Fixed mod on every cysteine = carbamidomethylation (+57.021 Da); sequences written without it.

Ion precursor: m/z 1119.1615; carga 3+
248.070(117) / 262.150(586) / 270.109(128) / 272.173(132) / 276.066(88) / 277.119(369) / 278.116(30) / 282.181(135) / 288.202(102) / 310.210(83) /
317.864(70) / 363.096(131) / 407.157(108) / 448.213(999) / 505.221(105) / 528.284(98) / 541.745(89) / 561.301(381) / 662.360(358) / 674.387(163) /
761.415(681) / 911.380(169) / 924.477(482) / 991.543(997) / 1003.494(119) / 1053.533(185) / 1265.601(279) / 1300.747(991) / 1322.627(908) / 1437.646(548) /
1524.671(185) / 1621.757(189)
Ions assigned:
262.150	y2
448.213	y4
561.301	y5
674.387	y6
761.415	y7
924.477	y8
1053.533	y9
1265.601	y11
1322.627	y12
505.221	b4
911.380	b7
248.070	internal SC
270.109	internal GPD
276.066	internal CD
277.119	internal FE
278.116	internal YN
363.096	internal SCD
407.157	internal EYN
Best hit: DIFEYNEVVTYSCDPSNGPDEYSLIGESR (fairly high)
Modified residues: only the fixed ones
Molecular formula: C145H211N35O55S
Monoisotopic mass: 3354.4510 Da
Precursor error: +3.5 ppm
Matched intensity: 59%
Precursor neutral mass: 3354.463 Da
Order not shown by the fragments: D1-E4, Y5-E7, V8-N17, P19-D20, G26-E27, S28-R29

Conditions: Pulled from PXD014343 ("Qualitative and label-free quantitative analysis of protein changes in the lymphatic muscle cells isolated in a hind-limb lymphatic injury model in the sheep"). The sample is from Ovis aries. The sample: material: primary lymphatic muscle cells (cultured); medium: DMEM high glucose with 10% fetal bovine serum; pooling: cells pooled from three sheep by leg of origin. Cleavage enzyme: trypsin. Data were collected on Q Exactive.